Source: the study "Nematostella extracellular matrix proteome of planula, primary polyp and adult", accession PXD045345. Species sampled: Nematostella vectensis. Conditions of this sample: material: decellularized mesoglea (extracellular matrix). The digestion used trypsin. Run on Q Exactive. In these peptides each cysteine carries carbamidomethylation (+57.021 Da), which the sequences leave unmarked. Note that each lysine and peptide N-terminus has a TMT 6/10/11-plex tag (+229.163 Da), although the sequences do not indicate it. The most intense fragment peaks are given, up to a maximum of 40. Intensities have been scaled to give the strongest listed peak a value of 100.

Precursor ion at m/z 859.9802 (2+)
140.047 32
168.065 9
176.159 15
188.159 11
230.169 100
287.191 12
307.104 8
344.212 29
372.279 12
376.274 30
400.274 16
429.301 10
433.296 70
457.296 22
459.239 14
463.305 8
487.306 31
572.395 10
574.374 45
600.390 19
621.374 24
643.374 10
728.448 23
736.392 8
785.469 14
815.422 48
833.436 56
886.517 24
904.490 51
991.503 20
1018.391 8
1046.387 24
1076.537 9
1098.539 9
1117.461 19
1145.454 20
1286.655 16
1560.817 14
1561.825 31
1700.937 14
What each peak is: 376.27 y1, 433.30 y2, 833.44 y6, 991.50 y8, 287.19 b1, 400.27 b2, 487.31 b3, 600.39 b4, 728.45 b5, 785.47 b6, 886.52 b7, 1286.66 b11, 815.42 y6-H2O, 372.28 a2, 572.40 a4, 230.17 cleaved tag
Putative IDs:
- GLSIQGTPGMDGK: 0.99
Modified residues: only the fixed ones | Monoisotopic mass: 1717.9439 Da | Precursor error: +1.2 ppm | Explained intensity: 53% | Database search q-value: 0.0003 | Organism: Nematostella vectensis